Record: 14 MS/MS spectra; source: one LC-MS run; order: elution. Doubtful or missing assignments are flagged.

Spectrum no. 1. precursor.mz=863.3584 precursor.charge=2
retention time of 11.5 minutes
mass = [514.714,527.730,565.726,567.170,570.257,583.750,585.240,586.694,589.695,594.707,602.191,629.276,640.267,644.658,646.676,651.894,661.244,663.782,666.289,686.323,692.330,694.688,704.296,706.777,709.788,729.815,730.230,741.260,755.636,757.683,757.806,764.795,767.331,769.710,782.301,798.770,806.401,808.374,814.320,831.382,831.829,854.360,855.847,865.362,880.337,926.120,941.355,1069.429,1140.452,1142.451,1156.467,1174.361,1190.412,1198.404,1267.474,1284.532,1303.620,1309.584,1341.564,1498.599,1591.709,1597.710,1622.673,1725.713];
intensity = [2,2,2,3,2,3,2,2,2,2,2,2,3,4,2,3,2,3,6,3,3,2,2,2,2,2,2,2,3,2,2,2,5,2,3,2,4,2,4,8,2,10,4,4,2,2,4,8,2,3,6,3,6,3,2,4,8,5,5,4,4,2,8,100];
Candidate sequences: {"GAGQQQSQEM(ox)M(ox)EVDR": "90%"}
Interpreted peaks: 1725.71 [parent], 854.36 [parent-H2O^2], 1069.43 [y8], 1156.47 [y9], 767.33 [b8-H2O], 941.36 [y7], 1284.53 [y10], 640.27 [b7-NH3], 1267.47 [y10-NH3], 570.26 [b6]

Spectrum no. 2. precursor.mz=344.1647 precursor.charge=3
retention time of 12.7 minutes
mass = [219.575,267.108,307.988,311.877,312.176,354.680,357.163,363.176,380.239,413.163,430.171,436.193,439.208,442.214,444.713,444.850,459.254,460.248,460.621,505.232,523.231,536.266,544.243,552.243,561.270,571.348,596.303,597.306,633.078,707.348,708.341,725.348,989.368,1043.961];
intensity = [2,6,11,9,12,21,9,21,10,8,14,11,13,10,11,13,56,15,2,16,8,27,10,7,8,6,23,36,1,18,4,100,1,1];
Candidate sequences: {"AAYEHFHR": "99%"}
Interpreted peaks: 725.35 [y5], 459.25 [y3], 596.30 [y4], 363.18 [y5^2], 707.35 [y5-H2O], 430.17 [internal-YEH], 312.18 [y2], 444.71 [y6^2], 436.19 [y6-NH3^2], 442.21 [y3-NH3], 267.11 [internal-EH]

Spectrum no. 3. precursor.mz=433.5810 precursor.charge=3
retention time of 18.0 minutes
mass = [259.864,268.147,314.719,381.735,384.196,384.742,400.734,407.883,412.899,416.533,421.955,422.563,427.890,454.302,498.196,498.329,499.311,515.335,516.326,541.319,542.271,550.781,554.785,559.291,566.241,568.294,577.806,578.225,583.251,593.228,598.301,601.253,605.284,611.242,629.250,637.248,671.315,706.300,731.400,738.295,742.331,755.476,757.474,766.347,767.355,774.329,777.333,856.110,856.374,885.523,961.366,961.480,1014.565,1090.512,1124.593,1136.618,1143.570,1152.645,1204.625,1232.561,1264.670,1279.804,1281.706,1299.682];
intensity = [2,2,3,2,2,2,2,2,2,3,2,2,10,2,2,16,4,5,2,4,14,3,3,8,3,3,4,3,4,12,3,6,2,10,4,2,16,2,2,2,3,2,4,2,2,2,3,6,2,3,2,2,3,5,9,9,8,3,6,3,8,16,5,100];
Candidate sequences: {"QREQEIALRR": "90%"}
Interpreted peaks: 671.32 [b5], 542.27 [b4], 515.34 [y4], 757.47 [y6], 314.72 [y5^2], 1014.57 [y8], 1152.65 [y9-H2O], 885.52 [y7], 384.20 [b6-NH3^2], 268.15 [b2-NH3]

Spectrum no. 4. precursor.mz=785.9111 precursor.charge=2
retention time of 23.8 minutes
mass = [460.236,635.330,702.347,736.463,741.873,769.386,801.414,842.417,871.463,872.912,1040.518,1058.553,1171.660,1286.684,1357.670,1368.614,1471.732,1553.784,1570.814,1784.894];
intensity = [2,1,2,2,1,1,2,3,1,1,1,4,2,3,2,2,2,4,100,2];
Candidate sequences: {"VNADIEKVNQNQAK": "90%"}
Interpreted peaks: 1570.81 [parent], 1058.55 [y9], 1286.68 [y11], 801.41 [y7], 702.35 [y6], 1471.73 [y13], 1171.66 [y10], 635.33 [y11-NH3^2]

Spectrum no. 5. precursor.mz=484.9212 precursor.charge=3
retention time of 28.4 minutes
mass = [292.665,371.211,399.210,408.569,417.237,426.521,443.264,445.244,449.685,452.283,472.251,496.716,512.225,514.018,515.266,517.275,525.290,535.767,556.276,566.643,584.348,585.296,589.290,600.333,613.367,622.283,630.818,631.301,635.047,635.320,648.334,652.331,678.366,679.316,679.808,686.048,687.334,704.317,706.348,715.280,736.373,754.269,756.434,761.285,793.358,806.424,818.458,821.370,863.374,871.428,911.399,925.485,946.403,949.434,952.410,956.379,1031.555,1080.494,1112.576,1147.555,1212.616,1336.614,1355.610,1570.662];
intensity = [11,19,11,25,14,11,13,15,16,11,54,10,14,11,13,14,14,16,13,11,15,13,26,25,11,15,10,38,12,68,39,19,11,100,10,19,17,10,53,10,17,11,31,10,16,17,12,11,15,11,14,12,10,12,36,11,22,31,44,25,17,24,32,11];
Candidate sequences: {"RSDLYAVEM(ox)KKP": "90%"}
Interpreted peaks: 635.32 [b5], 472.25 [b4], 706.35 [b6], 648.33 [y5], 631.30 [y5-NH3], 818.46 [y7]

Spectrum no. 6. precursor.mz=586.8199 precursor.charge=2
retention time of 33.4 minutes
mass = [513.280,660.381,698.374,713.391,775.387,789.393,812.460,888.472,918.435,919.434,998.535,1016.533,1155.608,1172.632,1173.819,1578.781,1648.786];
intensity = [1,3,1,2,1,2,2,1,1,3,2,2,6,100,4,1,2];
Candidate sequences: {"RQLDSIVGER": "90%"}
Interpreted peaks: 1172.63 [parent], 1016.53 [y9], 713.39 [b6], 998.54 [b9], 812.46 [b7], 513.28 [b4], 775.39 [y7], 888.47 [y8]

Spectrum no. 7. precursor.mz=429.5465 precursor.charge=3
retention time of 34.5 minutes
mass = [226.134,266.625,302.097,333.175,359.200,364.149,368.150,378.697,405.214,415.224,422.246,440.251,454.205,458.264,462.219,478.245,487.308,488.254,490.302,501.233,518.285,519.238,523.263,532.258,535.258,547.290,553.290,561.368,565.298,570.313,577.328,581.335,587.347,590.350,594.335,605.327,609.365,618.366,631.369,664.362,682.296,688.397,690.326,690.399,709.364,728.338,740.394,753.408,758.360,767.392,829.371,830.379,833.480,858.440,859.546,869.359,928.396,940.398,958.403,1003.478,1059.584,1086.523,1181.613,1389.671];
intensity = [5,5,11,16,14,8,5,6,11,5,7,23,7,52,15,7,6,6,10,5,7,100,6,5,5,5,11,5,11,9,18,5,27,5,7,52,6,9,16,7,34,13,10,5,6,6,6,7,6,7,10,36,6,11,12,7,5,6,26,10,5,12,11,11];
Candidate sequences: {"SLKEFYGEDAK": "99%"}
Interpreted peaks: 519.24 [y5], 605.33 [b5], 458.26 [b4], 682.30 [y6], 958.40 [y8], 440.25 [b4-H2O], 577.33 [a5], 333.18 [y3], 462.22 [y4], 1086.52 [y9], 405.21 [internal-KEF], 302.10 [internal-GED], 829.37 [y7], 940.40 [y8-H2O], 501.23 [y5-H2O]

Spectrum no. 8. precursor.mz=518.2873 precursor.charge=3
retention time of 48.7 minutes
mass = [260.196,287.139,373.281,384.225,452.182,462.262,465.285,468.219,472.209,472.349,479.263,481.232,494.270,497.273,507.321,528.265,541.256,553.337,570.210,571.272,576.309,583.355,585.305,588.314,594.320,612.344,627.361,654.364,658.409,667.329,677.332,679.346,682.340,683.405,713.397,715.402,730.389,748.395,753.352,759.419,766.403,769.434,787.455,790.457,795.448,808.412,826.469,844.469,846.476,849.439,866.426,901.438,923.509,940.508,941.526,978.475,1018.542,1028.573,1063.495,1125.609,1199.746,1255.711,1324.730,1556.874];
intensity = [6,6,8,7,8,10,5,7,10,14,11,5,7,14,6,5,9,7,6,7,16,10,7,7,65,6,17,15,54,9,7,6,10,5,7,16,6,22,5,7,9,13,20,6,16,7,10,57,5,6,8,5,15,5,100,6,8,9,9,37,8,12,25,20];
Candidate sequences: {"EVAKPSPGEGEVLLK": "99%"}
Interpreted peaks: 941.53 [y9], 594.32 [b6-H2O], 844.47 [y8], 658.41 [y6], 1125.61 [y11], 1324.73 [y13], 748.40 [b8-H2O], 787.46 [y7], 627.36 [y12^2], 654.36 [y13-NH3^2], 923.51 [y9-H2O], 472.35 [y4], 769.43 [y7-H2O], 826.47 [y8-H2O], 462.26 [y9-H2O^2], 1028.57 [y10], 541.26 [b11^2], 1063.50 [b11-H2O], 766.40 [b8], 373.28 [y3], 384.23 [internal-AKPS], 468.22 [b10-NH3^2], 612.34 [b6], 260.20 [y2]

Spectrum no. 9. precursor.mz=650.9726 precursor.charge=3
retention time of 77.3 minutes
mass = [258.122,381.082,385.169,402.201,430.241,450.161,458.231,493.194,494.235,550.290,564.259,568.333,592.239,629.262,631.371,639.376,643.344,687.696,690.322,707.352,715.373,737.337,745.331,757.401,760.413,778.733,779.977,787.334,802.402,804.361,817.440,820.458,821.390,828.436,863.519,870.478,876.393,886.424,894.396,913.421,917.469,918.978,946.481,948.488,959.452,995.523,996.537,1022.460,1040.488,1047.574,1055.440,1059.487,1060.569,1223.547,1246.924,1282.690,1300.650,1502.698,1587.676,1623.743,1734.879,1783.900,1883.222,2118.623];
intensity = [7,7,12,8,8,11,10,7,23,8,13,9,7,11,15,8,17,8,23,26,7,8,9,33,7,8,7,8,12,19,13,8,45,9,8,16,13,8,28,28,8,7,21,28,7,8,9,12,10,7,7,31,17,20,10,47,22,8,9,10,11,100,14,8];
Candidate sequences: {"SSQM(ox)ITFTFANGGVATM(ox)R": "90%"}
Interpreted peaks: 821.39 [y8], 1059.49 [b9], 894.40 [b8-H2O], 707.35 [y7], 494.24 [y4], 690.32 [y7-NH3], 804.36 [y8-NH3], 1022.46 [y10-NH3], 450.16 [b4], 402.20 [y8-H2O^2], 430.24 [y4-CH4SO]
Further peaks fit a co-eluting peptide: QLLEGELETLR/2 at m/z 650.86, with 631.37 [y5], 760.41 [y6], 817.44 [y7], 946.48 [y8]

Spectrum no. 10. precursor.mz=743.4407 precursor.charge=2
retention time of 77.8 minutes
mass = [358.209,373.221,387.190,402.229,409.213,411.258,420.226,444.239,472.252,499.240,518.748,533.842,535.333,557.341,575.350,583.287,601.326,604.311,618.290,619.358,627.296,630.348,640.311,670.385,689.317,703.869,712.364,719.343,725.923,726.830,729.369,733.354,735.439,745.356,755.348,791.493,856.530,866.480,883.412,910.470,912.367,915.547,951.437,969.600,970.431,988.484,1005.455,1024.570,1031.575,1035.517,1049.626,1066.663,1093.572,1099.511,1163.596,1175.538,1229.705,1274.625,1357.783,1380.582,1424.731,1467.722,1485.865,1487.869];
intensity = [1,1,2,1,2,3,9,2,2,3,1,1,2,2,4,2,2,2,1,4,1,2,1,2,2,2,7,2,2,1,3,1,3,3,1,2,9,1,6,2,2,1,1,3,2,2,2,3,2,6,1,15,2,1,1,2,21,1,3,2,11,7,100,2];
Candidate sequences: {"KQYPISLVLAPTR": "99%"}
Interpreted peaks: 1229.71 [y11], 1066.66 [y10], 856.53 [y8], 420.23 [b3], 1357.78 [y12], 411.26 [internal-PISL], 969.60 [y9], 670.39 [y12-H2O^2], 557.34 [y5], 373.22 [y3], 533.84 [y10^2], 1049.63 [y10-NH3]

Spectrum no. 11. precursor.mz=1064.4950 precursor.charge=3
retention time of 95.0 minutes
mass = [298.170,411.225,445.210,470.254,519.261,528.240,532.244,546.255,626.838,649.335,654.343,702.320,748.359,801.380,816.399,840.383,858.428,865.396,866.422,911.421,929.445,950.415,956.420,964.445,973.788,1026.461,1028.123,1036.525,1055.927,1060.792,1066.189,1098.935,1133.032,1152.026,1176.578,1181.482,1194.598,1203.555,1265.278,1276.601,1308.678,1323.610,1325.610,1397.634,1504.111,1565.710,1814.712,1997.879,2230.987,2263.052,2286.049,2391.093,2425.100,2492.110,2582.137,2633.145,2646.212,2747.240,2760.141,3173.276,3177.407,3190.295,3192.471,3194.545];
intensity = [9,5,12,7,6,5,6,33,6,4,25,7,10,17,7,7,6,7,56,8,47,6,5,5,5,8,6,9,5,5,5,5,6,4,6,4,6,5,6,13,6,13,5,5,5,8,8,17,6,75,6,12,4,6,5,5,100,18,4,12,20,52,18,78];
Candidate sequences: {"(ac)-AALM(ox)TPGTGAPPAPGDFSGEGSQGLPDPSPEPK": "90%"}
Interpreted peaks: 2646.21 [y28], 2263.05 [y23], 866.42 [y8], 929.45 [b10], 546.26 [b5], 654.34 [y6], 2747.24 [y29], 1997.88 [y20], 801.38 [b8], 1323.61 [y28^2], 2391.09 [y25], 445.21 [b4], 298.17 [b3], 1036.53 [y10], 911.42 [b10-H2O], 1026.46 [y21-NH3^2], 840.38 [b9-H2O], 470.25 [y4], 1176.58 [b13-H2O], 2492.11 [y26], 1194.60 [b13], 528.24 [b5-H2O]

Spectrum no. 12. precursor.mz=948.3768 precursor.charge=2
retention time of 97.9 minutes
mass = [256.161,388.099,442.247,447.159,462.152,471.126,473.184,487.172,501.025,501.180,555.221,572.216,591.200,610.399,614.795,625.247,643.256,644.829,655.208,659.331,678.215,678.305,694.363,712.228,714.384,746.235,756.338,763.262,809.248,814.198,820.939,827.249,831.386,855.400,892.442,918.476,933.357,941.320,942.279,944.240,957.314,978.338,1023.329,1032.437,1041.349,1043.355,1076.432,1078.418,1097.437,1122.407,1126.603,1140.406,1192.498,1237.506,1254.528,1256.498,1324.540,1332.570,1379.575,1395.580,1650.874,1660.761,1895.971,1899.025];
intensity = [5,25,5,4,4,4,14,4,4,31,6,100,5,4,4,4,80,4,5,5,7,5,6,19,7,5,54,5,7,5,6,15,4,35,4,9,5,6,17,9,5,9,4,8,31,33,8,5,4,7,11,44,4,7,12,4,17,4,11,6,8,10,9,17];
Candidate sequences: {"TSEDNM(ox)TDMVTHMPDR": "45%", "TSEDNMTDM(ox)VTHMPDR": "15%", "anything else": "40%"}
The fragments leave the site open.
Interpreted peaks under the best match: 756.34 [y6], 1140.41 [b10], 855.40 [y7], 1041.35 [b9], 1122.41 [b10-H2O], 1023.33 [b9-H2O]

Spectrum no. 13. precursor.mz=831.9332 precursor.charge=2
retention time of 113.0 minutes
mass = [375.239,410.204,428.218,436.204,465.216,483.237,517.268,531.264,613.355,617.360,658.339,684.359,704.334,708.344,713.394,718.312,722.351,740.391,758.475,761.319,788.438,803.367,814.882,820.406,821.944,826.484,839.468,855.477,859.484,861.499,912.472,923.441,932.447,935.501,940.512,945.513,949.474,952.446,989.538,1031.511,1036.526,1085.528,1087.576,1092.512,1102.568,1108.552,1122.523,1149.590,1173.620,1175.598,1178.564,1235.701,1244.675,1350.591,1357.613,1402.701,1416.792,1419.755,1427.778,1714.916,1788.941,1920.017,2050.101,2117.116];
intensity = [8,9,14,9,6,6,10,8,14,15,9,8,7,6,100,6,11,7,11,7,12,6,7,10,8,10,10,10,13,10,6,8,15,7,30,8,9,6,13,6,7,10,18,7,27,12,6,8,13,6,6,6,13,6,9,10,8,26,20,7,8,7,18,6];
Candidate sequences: {"SFLAAANEEILESIR": "90%"}
Interpreted peaks: 1102.57 [y9], 617.36 [y5], 859.48 [y7], 1173.62 [y10], 788.44 [y14^2], 1085.53 [y9-NH3], 658.34 [y12^2], 375.24 [y3]
Further peaks fit a co-eluting peptide: EIQGFFNIPVDNLR/2 at m/z 831.43, with 517.27 [y4], 713.39 [y6], 722.35 [b6], 940.51 [y8], 949.47 [b8]

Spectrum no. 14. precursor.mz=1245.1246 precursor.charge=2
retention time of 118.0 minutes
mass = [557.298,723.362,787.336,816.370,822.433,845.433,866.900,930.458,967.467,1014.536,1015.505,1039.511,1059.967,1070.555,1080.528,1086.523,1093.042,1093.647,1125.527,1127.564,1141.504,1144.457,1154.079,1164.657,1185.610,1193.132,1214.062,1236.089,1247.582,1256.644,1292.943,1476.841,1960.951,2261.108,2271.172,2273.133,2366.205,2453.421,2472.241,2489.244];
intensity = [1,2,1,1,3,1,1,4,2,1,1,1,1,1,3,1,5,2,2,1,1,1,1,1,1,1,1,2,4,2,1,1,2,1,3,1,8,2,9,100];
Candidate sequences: {"LASGVEGSDIPDDGKLIGFAQLSIS": "60%", "anything else": "40%"}
Interpreted peaks: 2366.21 [b24-H2O], 2271.17 [b23], 822.43 [y8], 816.37 [b9], 557.30 [b6], 1127.56 [b23-NH3^2]

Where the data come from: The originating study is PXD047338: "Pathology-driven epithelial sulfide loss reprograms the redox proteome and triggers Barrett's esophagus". This one is from Homo sapiens. Biopsies lysed in HEN buffer with NBF-Cl; persulfidated proteins enriched (dimedone-based switch) or total proteome after methanol/chloroform precipitation; trypsin digestion, HLB desalting; nanoLC C18 gradient, timsTOF Pro 2 PASEF DDA; PEAKS Online. Peptides were produced with trypsin as the protease. Mass spectrometer: timsTOF Pro 2.